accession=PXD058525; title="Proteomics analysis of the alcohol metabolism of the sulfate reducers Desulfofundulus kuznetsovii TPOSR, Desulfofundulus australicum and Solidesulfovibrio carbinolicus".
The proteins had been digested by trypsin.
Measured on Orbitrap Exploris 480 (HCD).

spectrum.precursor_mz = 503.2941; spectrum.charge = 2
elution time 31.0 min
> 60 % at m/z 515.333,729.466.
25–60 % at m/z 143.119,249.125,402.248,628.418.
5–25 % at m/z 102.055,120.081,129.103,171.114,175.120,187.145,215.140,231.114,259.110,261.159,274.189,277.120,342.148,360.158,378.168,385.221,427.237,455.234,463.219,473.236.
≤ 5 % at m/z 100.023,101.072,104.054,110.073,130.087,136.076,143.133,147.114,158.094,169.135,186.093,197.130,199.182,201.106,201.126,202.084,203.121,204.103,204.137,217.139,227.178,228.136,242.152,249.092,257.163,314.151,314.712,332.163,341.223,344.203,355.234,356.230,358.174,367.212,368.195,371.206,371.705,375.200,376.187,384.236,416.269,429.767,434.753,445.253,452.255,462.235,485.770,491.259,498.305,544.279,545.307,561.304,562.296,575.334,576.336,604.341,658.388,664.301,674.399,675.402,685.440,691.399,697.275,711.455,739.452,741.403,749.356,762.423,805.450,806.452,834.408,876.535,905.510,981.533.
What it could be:
- EFTLIQVR, confident, 99%
Molecular formula: C46H76N12O13
Theoretical neutral mass: 1004.5655 Da
Precursor error: +8.1 ppm
Share of listed intensity explained: 67%
Bond coverage: 7 of 7
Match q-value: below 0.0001
Protein match: Flagellar assembly factor FliW (fliW, A0A4P6HIB4)
Location: 38-45
Peak assignments: 175.120: y1; 274.189: y2; 402.248: y3; 515.333: y4; 628.418: y5; 314.712: y5 2+; 729.466: y6; 876.535: y7; 277.120: b2; 378.168: b3; 604.341: b5; 158.094: y1-NH3; 257.163: y2-NH3; 384.236: y3-H2O; 385.221: y3-NH3; 498.305: y4-NH3; 711.455: y6-H2O; 356.230: y6-H2O 2+; 429.767: y7-H2O 2+; 259.110: b2-H2O; 360.158: b3-H2O; 102.055: a1; 249.125: a2; 187.145: internal TL-CO; 197.130: internal TL-H2O; 199.182: internal LI-CO; 215.140: internal TL; 227.178: internal LI; 228.136: internal QV; 242.152: internal IQ; 355.234: internal LIQ; 101.072: Imm-Q; 120.081: Imm-F